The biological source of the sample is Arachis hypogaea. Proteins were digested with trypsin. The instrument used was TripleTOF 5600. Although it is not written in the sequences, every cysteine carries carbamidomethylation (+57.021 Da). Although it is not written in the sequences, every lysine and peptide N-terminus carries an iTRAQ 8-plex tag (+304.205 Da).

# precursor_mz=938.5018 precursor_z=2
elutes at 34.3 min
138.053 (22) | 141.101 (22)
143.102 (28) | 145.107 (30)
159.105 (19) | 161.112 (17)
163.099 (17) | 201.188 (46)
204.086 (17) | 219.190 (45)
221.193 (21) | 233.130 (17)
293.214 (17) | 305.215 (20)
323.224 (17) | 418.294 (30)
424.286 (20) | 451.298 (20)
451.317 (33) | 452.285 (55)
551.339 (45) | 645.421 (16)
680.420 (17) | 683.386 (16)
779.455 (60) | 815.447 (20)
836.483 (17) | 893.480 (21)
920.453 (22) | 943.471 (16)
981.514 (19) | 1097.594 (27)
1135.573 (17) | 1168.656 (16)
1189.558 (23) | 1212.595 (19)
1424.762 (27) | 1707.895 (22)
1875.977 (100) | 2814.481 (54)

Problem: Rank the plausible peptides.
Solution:
- FVLDGEMTIDK: 99%

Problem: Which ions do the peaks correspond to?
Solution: whole tag at 305.215, a1 at 424.286, y1 at 451.317, b1 at 452.285, b2 at 551.339, b4 at 779.455, b5 at 836.483, y5-18 at 893.480, y7 at 1097.594, y8 at 1212.595, y10 at 1424.762

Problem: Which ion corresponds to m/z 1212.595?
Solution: m/z 1212.595 = y8; the last 8 residues (DGEMTIDK), charge 1+.

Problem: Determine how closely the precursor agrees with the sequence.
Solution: Theoretical m/z = 938.5209, thus error = -20.4 ppm.

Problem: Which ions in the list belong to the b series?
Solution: b1, b2, b4 and b5.